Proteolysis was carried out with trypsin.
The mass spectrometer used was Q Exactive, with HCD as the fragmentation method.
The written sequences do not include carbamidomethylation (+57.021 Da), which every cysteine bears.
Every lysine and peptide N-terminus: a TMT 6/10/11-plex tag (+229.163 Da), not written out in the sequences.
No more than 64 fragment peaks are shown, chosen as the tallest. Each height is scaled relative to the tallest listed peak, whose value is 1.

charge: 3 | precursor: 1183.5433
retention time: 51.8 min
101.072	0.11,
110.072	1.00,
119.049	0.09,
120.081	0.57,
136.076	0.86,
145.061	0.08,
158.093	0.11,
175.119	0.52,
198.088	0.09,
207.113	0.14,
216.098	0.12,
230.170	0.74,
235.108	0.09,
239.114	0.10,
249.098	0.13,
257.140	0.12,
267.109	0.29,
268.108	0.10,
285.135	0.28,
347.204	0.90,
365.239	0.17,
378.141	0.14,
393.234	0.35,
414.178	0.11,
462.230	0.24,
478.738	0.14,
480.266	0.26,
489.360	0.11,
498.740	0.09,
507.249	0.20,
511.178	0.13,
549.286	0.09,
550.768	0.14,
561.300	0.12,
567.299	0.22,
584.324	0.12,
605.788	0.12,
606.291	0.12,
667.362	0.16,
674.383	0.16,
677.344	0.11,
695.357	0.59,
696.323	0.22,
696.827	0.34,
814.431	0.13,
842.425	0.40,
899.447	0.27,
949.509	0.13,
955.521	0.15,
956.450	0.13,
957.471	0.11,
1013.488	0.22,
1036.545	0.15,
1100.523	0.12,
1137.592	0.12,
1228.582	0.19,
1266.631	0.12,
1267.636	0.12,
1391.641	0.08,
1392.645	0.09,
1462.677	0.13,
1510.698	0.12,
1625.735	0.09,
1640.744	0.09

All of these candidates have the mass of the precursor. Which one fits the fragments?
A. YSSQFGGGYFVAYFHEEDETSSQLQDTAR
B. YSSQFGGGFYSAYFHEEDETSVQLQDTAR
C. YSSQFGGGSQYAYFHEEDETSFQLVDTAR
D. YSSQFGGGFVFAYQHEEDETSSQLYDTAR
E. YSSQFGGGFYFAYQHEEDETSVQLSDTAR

C
Matched fragment ions of the b and y series: 11 for A, 11 for B, 22 for C, 12 for D and 11 for E.

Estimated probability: 99%
Labelled peaks: y1 at 175.119; y3 at 347.204; y4 at 462.230; y5 at 561.300; y6 at 674.383; y8 at 949.509; y9 at 1036.545; y10 at 1137.592; y11 at 1266.631; y13 at 1510.698; b1 at 393.234; b2 at 480.266; b3 at 567.299; b4 at 695.357; b5 at 842.425; b6 at 899.447; b8 at 1013.488; b9 at 1100.523; b10 at 1228.582; b11 at 1391.641; b12 at 1462.677; b13 at 1625.735; y1-NH3 at 158.093; b3-H2O at 549.286; b4-H2O at 677.344; a1 at 365.239; a4 at 667.362; a5 at 814.431; internal-GS at 145.061; internal-SQ-H2O at 198.088; internal-YA-CO at 207.113; internal-SQ at 216.098; internal-YA at 235.108; internal-HE-CO at 239.114; internal-HE-H2O at 249.098; internal-FH-CO at 257.140; internal-HE at 267.109; internal-FH at 285.135; internal-FHE at 414.178; internal-HEED at 511.178; imm Q at 101.072; imm H at 110.072; imm F at 120.081; imm Y at 136.076; intact tag at 230.170; y11 iso1 at 1267.636; b11 iso1 at 1392.645